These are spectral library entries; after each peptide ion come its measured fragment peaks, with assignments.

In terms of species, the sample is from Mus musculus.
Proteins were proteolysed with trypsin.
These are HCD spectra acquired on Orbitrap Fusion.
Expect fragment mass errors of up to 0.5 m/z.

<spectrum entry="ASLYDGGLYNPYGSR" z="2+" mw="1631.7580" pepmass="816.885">
<m_z>120.22 129.12 130.07 136.09 147.00 175.11 244.18 249.16 254.11 262.07 272.16 281.11 319.21 320.13 341.12 343.06 345.03 392.23 407.29 459.31 488.19 523.77 550.25 578.16 579.34 580.31 583.56 605.33 628.64 629.61 636.49 693.34 694.29 758.37 759.47 768.08 781.54 790.71 794.69 856.43 857.43 877.56 884.13 900.64 909.39 917.85 927.03 965.63 969.50 1026.54 1029.04 1076.67 1083.53 1084.52 1085.63 1100.45 1101.42 1130.84 1191.68 1198.58 1199.55 1241.64 1361.68 1362.69</m_z>
<i>28 43 17 40 12 21 15 18 59 14 32 26 15 9 9 15 9 12 10 9 13 17 12 11 65 11 11 11 15 14 11 43 15 18 16 14 13 13 13 65 20 26 20 13 15 19 43 13 16 29 54 23 83 41 36 13 12 10 10 100 48 11 38 28</i>
<ion>"" "" "" "imm Y" "" "y1" "a3 or y2-18" "" "b3-18" "y2" "b3" "" "y3" "" "" "" "" "" "a4" "" "" "" "b5" "" "y5" "y5 iso1" "" "" "" "" "" "y6" "y6 iso1" "" "" "" "y14^2" "" "" "y7" "y7 iso1" "" "" "" "" "" "" "" "y8" "y9" "" "" "y10" "y10 iso1" "" "" "" "" "" "y11" "y11 iso1" "" "y12" "y12 iso1"</ion>
</spectrum>
Confidence: firm, 99%